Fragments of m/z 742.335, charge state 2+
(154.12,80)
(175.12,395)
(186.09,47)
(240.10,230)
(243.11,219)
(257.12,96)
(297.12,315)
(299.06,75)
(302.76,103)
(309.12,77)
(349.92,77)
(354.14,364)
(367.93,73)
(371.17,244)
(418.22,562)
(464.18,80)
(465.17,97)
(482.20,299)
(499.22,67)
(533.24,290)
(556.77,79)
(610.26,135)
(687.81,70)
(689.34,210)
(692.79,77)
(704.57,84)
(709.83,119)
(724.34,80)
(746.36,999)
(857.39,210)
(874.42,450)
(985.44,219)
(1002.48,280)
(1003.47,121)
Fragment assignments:
175.12	y1
418.22	y3
533.24	y4
689.34	y6
746.36	y7
874.42	y8
1002.48	y9
240.10	b2
297.12	b3
354.14	b4
482.20	b5
610.26	b6
857.39	y8-NH3
985.44	y9-NH3
556.77	y10-H2O++
464.18	b5-H2O
465.17	b5-NH3
186.09	internal QG
243.11	internal QGG
257.12	internal QQ
371.17	internal QGGQ
Top hit: [Gln->pyro-Glu]-QQGGQQQGGVDGWR (99%)
PTMs: cyclisation to pyroglutamate on the N-terminus; Formula: C61H90N22O22; Share of listed intensity explained: 84%; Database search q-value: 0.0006; Observed mass: 1482.655 Da

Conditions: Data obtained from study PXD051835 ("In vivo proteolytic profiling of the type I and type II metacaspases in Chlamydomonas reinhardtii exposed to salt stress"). The sample was prepared from Chlamydomonas reinhardtii. Sample details: material: cells; extract: N-terminal peptides enriched by strong cation exchange; mix: wild type (light label) and metacaspase mutant (heavy label). The proteins had been digested by trypsin. Fragmentation was carried out by HCD, with Q Exactive HF as the instrument.